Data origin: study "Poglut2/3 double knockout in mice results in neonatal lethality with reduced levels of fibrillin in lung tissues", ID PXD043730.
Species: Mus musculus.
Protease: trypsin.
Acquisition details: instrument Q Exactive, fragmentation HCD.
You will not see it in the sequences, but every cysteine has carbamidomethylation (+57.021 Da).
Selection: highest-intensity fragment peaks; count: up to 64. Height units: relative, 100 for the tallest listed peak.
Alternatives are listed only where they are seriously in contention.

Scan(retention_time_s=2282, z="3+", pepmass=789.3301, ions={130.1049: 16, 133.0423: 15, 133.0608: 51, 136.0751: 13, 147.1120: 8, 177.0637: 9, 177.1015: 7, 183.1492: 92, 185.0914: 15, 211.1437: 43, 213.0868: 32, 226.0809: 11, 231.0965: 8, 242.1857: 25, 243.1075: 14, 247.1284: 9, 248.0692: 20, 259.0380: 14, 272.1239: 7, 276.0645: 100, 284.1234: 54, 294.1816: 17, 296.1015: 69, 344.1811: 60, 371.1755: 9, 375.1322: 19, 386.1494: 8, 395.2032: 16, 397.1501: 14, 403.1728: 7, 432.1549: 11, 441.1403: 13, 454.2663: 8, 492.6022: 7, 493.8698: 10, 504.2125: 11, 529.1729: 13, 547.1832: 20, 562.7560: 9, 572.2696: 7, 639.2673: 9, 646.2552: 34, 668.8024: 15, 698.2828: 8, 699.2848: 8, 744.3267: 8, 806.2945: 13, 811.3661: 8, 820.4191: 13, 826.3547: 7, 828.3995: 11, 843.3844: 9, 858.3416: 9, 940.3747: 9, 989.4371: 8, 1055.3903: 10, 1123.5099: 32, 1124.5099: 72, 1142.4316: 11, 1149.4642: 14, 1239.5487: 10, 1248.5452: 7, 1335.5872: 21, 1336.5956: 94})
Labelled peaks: 247.1284: y2 +ID; 344.1811: y3 +P; 504.2125: y4 +C; 989.4371: y8; 1149.4642: y9 +C; 1248.5452: y10 +V; 276.0645: b2 +DC; 375.1322: b3 +V; 432.1549: b4 +G; 547.1832: b5 +D; 646.2552: b6 +V; 529.1729: b5-H2O; 858.3416: b8-H2O; 248.0692: a2; 272.1239: int(VGD); 371.1755: int(CPI); 403.1728: int(CNK); 133.0423: imm. C(cam)
Best hit: DCVGDVTENQVCNKQDCPID
Confidence: near certain, 99%
Mods: only the fixed ones | Elemental formula: C92H148N28O39S3 | Monoisotopic mass: 2364.9621 Da | Precursor mass error: +2.7 ppm | Share of listed intensity explained: 28% | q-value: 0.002 | Species: Mus musculus | Peptide ends: one end was not made by the enzyme